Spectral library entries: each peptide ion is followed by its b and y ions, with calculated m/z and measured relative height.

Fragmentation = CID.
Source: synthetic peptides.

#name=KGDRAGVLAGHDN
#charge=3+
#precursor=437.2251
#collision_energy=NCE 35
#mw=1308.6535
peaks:
133.061 (2) y_1
221.588 (2) y_4++
248.088 (10) y_2
257.106 (2) y_5++
293.159 (2) b_6++
301.151 (2) b_3
313.648 (12) y_6++
342.693 (5) b_7++
385.147 (7) y_3
391.693 (7) y_8++
399.235 (100) b_8++
442.168 (7) y_4
463.264 (5) b_10++
505.262 (10) y_10++
513.205 (25) y_5
528.289 (5) b_5
531.794 (22) b_11++
562.776 (10) y_11++
589.307 (15) b_12++
591.286 (71) y_12++
626.289 (10) y_6
684.379 (3) b_7
$$$$

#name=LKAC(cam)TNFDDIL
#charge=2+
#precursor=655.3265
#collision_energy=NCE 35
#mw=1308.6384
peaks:
242.186 (10) b_2
245.186 (10) y_2
344.676 (2) b_6++
360.213 (4) y_3
473.254 (8) b_4
533.237 (65) b_9++
574.302 (16) b_5
589.779 (100) b_10++
598.784 (14) y_10++
622.308 (14) y_5
688.345 (10) b_6
736.351 (6) y_6
835.413 (18) b_7
837.399 (8) y_7
950.440 (14) b_8
997.430 (2) y_8
1065.467 (69) b_9
1068.467 (18) y_9
1178.551 (25) b_10
$$$$

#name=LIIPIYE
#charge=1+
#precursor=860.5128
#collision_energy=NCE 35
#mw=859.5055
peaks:
311.124 (13) y_2
437.312 (2) b_4
521.261 (100) y_4
550.396 (5) b_5
634.345 (11) y_5
713.460 (18) b_6
$$$$